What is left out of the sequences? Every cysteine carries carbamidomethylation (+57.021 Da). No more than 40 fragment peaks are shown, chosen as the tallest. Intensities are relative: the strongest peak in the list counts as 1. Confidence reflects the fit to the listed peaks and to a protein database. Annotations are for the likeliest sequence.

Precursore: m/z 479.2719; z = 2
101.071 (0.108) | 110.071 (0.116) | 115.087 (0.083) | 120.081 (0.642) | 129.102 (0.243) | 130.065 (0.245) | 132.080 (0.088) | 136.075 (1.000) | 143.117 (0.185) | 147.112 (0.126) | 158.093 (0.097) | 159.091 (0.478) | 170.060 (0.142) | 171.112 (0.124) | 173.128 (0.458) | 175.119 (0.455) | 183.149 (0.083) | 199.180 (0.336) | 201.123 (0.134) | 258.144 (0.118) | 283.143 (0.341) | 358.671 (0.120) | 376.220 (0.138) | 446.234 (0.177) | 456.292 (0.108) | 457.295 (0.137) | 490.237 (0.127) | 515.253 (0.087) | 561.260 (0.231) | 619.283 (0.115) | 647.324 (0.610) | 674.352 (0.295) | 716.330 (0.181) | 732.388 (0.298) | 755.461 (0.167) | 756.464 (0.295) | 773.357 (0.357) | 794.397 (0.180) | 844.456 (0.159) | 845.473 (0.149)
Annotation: 175.12 (y(1) +R); 446.23 (y(4) +AAE); 561.26 (y(5) +D); 674.35 (y(6) +I); 844.46 (y(8) +GI); 171.11 (b(2) +LG); 158.09 (y(1)-NH3); 143.12 (a(2))
Interpretation: LGIIDAAER
Match confidence: secure, 99%
Formula: C41H72N12O14; Monoisotopic mass: 956.5291 Da; Precursor error: +0.2 ppm; Bonds covered: 6 of 8; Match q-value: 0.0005; Protein match: Universal stress protein, UspA family (uspA3, Q1LNK6); Species: Cupriavidus metallidurans; Neutral mass: 956.529 Da; Specificity: one end was not made by the enzyme; Residues the ladder does not order: A6-E8

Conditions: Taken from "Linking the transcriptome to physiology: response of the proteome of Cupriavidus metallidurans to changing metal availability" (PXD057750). The analysed material came from Cupriavidus metallidurans CH34. Recorded for this sample: medium: Tris-buffered mineral salt medium with sodium gluconate. enzyme=trypsin. Fragmentation was carried out by HCD, with Orbitrap Exploris 480 as the instrument.